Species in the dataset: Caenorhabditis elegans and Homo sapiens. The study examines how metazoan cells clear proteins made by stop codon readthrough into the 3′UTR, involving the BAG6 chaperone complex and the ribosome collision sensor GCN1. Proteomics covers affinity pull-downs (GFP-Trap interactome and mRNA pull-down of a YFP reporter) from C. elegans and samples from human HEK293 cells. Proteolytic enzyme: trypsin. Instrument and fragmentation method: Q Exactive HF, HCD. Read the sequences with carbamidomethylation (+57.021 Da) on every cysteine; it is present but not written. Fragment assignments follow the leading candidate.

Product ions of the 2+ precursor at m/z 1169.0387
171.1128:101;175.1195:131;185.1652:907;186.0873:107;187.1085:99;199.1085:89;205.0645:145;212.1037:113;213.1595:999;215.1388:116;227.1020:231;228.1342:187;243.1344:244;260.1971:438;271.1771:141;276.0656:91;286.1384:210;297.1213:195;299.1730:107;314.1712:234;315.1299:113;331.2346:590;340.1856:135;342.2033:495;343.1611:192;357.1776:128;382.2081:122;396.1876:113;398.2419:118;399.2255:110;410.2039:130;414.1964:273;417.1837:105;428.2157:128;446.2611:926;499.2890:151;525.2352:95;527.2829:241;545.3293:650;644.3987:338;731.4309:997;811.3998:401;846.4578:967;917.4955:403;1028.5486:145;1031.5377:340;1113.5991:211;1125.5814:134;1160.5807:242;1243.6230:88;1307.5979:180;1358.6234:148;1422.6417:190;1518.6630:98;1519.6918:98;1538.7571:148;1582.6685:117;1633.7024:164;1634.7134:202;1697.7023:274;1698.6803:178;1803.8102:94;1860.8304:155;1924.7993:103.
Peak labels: internal-GL at 171.1128, a2 at 185.1652, internal-NA at 186.0873, internal-SV at 187.1085, b2 at 213.1595, internal-LE-CO at 215.1388, internal-GGL at 228.1342, internal-LE at 243.1344, y2 at 260.1971, internal-DC at 276.0656, internal-GLD at 286.1384, internal-ENA-H2O at 297.1213, internal-AGGL at 299.1730, internal-LEA at 314.1712, internal-ENA at 315.1299, y3 at 331.2346, b3 at 342.2033, internal-GGLD at 343.1611, internal-VDAL at 399.2255, y4 at 446.2611, a6 at 499.2890, b6 at 527.2829, y5 at 545.3293, y6 at 644.3987, y7 at 731.4309, y8 at 846.4578, y9 at 917.4955, y10 at 1031.5377, y11 at 1160.5807, y12-CH4SO at 1243.6230, y13 at 1422.6417, y14 at 1582.6685, y15-CH4SO at 1633.7024, y15-CH4SO 13C at 1634.7134, y15 at 1697.7023, y17-CH4SO at 1803.8102, y18-CH4SO at 1860.8304
Assignment: VLEAGGLDCDM(ox)ENAN(deam)SVVDALK, probability 99%
Elemental formula: C95H157N25O39S2
Mass error: +5.0 ppm
Intensity explained: 75%
Bond coverage: 16 of 21
Species: Caenorhabditis elegans
Residues whose order the peaks leave open: V1-L2, A4-G6, D10-M11, L21-K22